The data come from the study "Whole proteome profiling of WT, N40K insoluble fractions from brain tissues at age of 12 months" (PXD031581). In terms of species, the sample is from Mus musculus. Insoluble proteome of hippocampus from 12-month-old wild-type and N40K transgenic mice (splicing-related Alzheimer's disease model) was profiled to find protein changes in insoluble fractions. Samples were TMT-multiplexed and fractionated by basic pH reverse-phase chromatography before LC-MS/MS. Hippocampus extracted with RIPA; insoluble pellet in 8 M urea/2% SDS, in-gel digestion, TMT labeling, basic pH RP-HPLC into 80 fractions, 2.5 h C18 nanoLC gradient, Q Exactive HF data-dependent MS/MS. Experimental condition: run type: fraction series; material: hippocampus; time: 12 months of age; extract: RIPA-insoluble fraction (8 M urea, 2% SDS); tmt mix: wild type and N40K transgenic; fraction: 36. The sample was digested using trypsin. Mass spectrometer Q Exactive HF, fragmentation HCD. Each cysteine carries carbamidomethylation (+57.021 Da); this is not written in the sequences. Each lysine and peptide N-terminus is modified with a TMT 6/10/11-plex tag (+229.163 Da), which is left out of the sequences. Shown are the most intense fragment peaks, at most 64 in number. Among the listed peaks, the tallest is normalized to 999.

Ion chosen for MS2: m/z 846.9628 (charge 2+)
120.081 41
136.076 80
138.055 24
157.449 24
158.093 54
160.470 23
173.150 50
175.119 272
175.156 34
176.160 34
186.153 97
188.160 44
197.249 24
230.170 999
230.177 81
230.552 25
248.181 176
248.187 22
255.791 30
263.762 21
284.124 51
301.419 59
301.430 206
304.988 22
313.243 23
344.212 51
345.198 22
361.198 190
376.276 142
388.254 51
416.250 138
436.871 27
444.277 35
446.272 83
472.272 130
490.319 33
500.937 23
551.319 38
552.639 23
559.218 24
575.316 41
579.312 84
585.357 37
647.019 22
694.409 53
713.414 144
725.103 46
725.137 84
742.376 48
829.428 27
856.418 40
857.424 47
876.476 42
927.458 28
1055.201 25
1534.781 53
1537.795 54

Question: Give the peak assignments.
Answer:
175.119  y1 +R
446.272  y4 +SAI
575.316  y5 +E
344.212  b1 +N
472.272  b2 +Q
585.357  b3 +L
713.414  b4 +Q
876.476  b5 +Y
158.093  y1-NH3
444.277  a2
136.076  imm. Y
230.170  cleaved tag

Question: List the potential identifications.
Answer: NQLQYLEESAIR
Posterior probability: 99%
Runners-up: nothing close
Probable co-eluting peptide: WYYNAAGFNK (2+, m/z 846.45): y1 376.276, y2 490.319, b2 579.312, y4 694.409, b3 742.376, b4 856.418, b5 927.458